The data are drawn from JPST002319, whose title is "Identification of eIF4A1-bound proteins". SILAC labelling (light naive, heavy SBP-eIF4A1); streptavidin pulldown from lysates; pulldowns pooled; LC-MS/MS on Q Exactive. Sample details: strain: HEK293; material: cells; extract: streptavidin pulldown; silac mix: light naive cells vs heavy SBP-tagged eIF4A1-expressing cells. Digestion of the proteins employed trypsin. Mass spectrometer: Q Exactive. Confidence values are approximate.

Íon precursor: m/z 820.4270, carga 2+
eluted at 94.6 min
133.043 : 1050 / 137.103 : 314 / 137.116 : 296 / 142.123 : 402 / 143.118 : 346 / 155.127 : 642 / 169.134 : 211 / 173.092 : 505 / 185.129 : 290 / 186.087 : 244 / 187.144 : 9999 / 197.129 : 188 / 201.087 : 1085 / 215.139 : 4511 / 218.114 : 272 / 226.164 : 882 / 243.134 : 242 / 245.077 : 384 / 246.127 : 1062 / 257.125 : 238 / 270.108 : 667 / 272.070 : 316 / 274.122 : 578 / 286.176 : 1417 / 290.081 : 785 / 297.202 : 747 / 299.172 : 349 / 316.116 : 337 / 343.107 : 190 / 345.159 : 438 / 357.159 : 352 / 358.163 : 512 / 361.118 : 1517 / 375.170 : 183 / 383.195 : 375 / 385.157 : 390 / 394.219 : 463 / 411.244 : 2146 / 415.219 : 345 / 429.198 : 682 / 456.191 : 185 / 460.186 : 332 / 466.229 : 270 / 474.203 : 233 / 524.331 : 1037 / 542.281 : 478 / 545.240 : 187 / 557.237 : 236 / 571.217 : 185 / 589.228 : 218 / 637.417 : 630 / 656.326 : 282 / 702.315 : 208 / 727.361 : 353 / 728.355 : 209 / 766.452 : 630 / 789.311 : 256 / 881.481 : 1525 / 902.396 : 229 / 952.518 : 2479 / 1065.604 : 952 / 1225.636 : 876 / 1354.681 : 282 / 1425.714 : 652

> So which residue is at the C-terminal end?
Lysine (K)

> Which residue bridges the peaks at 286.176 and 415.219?
A residue mass of 129.043, that of glutamate (E), matches the observed gap of 129.043.

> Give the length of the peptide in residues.
A total of 15 residues.

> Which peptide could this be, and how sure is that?
TIAEC[Carbamidomethyl]LADELINAAK[Label:13C(6)15N(2)] (0.99)

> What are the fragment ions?
* 155.127 = y1 +K[Label:13C(6)15N(2)]
* 226.164 = y2 +A
* 297.202 = y3 +A
* 411.244 = y4 +N
* 524.331 = y5 +I
* 637.417 = y6 +L
* 766.452 = y7 +E
* 881.481 = y8 +D
* 952.518 = y9 +A
* 1065.604 = y10 +L
* 1225.636 = y11 +C[Carbamidomethyl]
* 1354.681 = y12 +E
* 1425.714 = y13 +A
* 215.139 = b2 +TI
* 286.176 = b3 +A
* 415.219 = b4 +E
* 137.116 = y1-H2O
* 394.219 = y4-NH3
* 197.129 = b2-H2O
* 557.237 = b5-H2O
* 187.144 = a2
* 173.092 = internal-AE-CO
* 185.129 = internal-IA
* 186.087 = internal-NA
* 201.087 = internal-AE
* 243.134 = internal-EL
* 245.077 = internal-DE
* 246.127 = internal-C[Carbamidomethyl]L-CO
* 257.125 = internal-NAA
* 272.070 = internal-EC[Carbamidomethyl]-H2O
* 274.122 = internal-C[Carbamidomethyl]L
* 290.081 = internal-EC[Carbamidomethyl]
* 299.172 = internal-INA
* 316.116 = internal-ADE
* 343.107 = internal-AEC[Carbamidomethyl]-H2O
* 345.159 = internal-C[Carbamidomethyl]LA
* 358.163 = internal-DEL
* 361.118 = internal-AEC[Carbamidomethyl]
* 429.198 = internal-LADE
* 460.186 = internal-C[Carbamidomethyl]LAD
* 474.203 = internal-IAEC[Carbamidomethyl]
* 133.043 = C(cam) immonium

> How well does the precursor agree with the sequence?
m/z calculated: 820.4262. Resulting error: +1.0 ppm.

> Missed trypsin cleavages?
No, none.